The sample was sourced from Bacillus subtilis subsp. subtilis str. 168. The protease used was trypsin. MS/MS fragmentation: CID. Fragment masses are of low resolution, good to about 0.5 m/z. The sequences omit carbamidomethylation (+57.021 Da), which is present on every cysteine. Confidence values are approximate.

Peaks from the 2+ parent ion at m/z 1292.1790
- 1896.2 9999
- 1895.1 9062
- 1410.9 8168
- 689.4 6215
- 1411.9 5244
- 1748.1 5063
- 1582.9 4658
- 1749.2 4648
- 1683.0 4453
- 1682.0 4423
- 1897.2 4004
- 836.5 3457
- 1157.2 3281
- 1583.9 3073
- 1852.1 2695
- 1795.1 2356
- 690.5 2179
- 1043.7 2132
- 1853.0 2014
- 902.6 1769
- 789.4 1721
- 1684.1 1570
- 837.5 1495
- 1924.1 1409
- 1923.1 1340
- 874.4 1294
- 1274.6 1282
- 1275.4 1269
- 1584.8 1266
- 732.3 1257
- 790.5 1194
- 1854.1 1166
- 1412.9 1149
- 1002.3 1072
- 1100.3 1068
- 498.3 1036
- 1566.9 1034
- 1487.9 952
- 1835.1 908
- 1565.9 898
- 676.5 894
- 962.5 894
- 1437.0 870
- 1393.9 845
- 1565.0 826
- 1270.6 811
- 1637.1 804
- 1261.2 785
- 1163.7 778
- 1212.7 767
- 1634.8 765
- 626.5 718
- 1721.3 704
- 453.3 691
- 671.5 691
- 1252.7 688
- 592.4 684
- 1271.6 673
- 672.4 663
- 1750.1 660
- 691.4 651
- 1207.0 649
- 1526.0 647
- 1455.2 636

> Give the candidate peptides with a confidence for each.
AAELIYAGIVGDTGRFLFPNTTEK [near certain, 99%]

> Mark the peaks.
592.4: y5, 689.4: y6 +P, 836.5: y7 +F, 1252.7: y10 +RFL, 1410.9: y12 +TG, 1526.0: y13 +D, 1582.9: y14 +G, 1682.0: y15 +V, 1795.1: y16 +I, 1852.1: y17 +G, 1923.1: y18 +A, 1043.7: y19^2+ +Y, 1100.3: y20^2+ +I, 498.3: b5, 789.4: b8 +YAG, 902.6: b9 +I, 1274.6: b13, 1487.9: b15 +GR, 1748.1: b17 +FL, 1895.1: b18 +F, 671.5: y6-H2O, 1565.0: y14-H2O, 1565.9: y14-NH3, 1835.1: y17-NH3, 690.5: y6 13C, 837.5: y7 13C, 1411.9: y12 13C, 1566.9: y14-NH3 13C, 1583.9: y14 13C, 1683.0: y15 13C, 1749.2: b17 13C, 1853.0: y17 13C, 1896.2: b18 13C, 1924.1: y18 13C

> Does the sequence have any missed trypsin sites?
Yes; the enzyme missed 1, after R15.

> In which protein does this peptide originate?
Bifunctional oligoribonuclease and PAP phosphatase NrnA (nrnA, O34600), residues 145 to 168.

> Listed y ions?
y5, y6, y7, y10, y12, y13, y14, y15, y16, y17, y18, y19 and y20.